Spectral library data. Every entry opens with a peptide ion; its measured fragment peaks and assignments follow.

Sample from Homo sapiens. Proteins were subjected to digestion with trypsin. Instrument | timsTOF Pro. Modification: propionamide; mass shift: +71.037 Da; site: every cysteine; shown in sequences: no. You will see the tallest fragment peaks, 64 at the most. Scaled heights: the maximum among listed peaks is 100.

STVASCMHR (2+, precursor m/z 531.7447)
270.145 12 b3-H2O
288.160 2 b3
295.153 3 y2-NH3
312.178 5 y2
315.113 2
326.149 1
333.127 1
341.182 1 b4-H2O
352.653 5 y5 2+
359.197 2 b4
379.662 1 y6-NH3 2+
388.171 4 y6 2+
414.174 3
426.191 4 y3-NH3
428.702 2 y7-H2O 2+
437.706 6 y7 2+
443.156 1 internal CMH
443.219 10 y3
480.224 1
488.225 2 y8 2+
497.229 1
514.250 1
520.259 1
523.236 1 prec-NH3 2+
523.255 2
524.245 2
550.266 1
552.267 1
573.227 1
581.270 1
583.217 1
599.270 2
601.234 2
602.229 2
617.264 18 y4
619.262 3
640.356 3
672.300 1
674.283 1
677.323 1
685.365 2
686.285 3 y5-H2O
687.271 6 y5-NH3
689.268 1
701.294 1
704.297 75 y5
706.275 2
715.302 4
753.432 3
757.319 6 y6-H2O
758.313 11 y6-NH3
775.290 2
775.333 100 y6
785.312 1
836.374 2
856.391 2 y7-H2O
857.378 6 y7-NH3
874.360 1
874.400 40 y7
880.373 2
890.401 1
900.452 2
933.417 6
976.448 1
P(correct): 99%

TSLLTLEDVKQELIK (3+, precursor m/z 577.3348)
243.173 21 y2-NH3
258.112 16
326.171 23
373.074 16
376.116 16
386.201 17
387.261 20
409.430 17
411.280 14
413.390 14
433.544 24
455.404 18
473.623 18
473.763 17
485.609 19
490.300 17
508.638 16
526.290 15
527.232 16
529.671 16
533.197 20
535.264 14
544.143 23
551.310 21 y9 2+
555.138 18
565.336 18
567.333 26
572.659 15
585.317 39
595.366 18
607.860 30 y10 2+
610.259 17
614.300 14
617.351 19
619.916 14
630.381 25 y5
642.257 21
657.000 14
657.234 15
658.379 100 y11 2+
659.985 18
673.628 14
697.838 17
702.172 15
705.915 27 y12-H2O 2+
709.262 15
714.920 83 y12 2+
715.420 100 y12 2+ M+1
717.399 14
726.721 15
741.411 16
758.482 20 y6
759.484 32
771.464 89 y13 2+
771.952 17
771.978 16
799.978 17
814.970 32 y14 2+
883.487 15
903.446 16
972.610 15
1013.354 17
1101.588 17
1214.691 19 y10
P(correct): 99%